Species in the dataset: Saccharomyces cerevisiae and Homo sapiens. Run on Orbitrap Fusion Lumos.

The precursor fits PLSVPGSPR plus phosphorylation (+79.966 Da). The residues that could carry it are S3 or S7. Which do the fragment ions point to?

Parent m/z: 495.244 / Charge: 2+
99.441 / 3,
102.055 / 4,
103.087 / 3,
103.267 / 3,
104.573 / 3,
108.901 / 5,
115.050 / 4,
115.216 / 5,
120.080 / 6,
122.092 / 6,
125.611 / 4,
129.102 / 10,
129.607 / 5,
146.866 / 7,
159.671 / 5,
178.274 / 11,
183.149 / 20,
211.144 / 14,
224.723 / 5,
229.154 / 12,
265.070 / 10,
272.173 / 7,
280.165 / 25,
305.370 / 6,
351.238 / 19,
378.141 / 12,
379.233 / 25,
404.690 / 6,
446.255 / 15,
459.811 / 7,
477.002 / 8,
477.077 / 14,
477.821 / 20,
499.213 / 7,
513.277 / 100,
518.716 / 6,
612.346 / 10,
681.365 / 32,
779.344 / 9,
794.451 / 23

site: S3 | peptide: PLS(+79.97)VPGSPR. The site that agrees with b3 at 378.141, y5 at 513.277 and y6 at 612.346 is S3 and not S7.

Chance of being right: 0.99
Peaks accounted for:
* 183.15 = a2
* 211.14 = b2
* 272.17 = y2
* 280.17 = b3-H3PO4
* 378.14 = b3
* 379.23 = b4-H3PO4
* 446.26 = precursor-H3PO4 2+
* 513.28 = y5
* 612.35 = y6
* 681.37 = y7-H3PO4
* 779.34 = y7
* 794.45 = y8-H3PO4